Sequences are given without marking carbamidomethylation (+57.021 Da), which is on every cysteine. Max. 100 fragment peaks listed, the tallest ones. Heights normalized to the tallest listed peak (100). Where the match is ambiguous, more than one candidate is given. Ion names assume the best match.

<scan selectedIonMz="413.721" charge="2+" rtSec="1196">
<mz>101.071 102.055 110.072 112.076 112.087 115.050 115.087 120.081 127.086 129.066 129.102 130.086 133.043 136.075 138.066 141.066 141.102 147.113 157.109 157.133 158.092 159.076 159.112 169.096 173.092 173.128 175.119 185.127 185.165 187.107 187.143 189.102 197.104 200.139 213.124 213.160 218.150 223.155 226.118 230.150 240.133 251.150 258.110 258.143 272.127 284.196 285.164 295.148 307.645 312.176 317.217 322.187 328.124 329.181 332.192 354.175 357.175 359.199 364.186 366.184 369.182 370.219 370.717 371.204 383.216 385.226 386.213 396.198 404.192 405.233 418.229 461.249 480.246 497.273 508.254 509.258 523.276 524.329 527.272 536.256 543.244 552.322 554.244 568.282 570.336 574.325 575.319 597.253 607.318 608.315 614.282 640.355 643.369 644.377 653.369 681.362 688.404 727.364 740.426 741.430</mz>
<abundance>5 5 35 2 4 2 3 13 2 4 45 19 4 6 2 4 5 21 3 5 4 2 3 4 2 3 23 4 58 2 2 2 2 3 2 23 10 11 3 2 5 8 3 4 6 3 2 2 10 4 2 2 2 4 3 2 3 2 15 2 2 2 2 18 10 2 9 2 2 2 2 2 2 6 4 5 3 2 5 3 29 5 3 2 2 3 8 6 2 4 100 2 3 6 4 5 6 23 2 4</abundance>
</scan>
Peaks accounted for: 175.119 y1 +R, 312.176 y2 +H, 383.216 y3 +A, 543.244 y4 +C, 272.127 y4++, 614.282 y5 +A, 307.645 y5++, 727.364 y6 +L, 364.186 y6++, 213.160 b2 +VL, 284.196 b3 +A, 157.109 y1-H2O, 158.092 y1-NH3, 295.148 y2-NH3, 366.184 y3-NH3, 597.253 y5-NH3, 185.165 a2, 157.133 internal-LA-CO, 185.127 internal-LA, 110.072 immonium H, 112.087 immonium R-NH3, 133.043 immonium C(cam)
First choice: VLACAHR
Match confidence: secure, 99%
Modified residues: only the fixed ones
Bond coverage: 6 of 6
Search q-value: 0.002
Protein: Integrin alpha-9 (Itga9, B8JK39)
Location: 140-146
Protein's organism: Mus musculus
Apparently also in the isolation window: HLAGEVAK/2 at m/z 412.73, with 147.113 y1, 218.150 y2, 251.150 b2, 317.217 y3, 322.187 b3, 508.254 b5, 607.318 b6

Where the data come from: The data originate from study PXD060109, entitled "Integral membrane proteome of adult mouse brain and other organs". The analysed material came from Mus musculus. Experimental condition: genotype: wild type; material: bladder; extract: integral membrane fraction (carbonate-extracted); time: adult. Proteins were subjected to digestion with trypsin.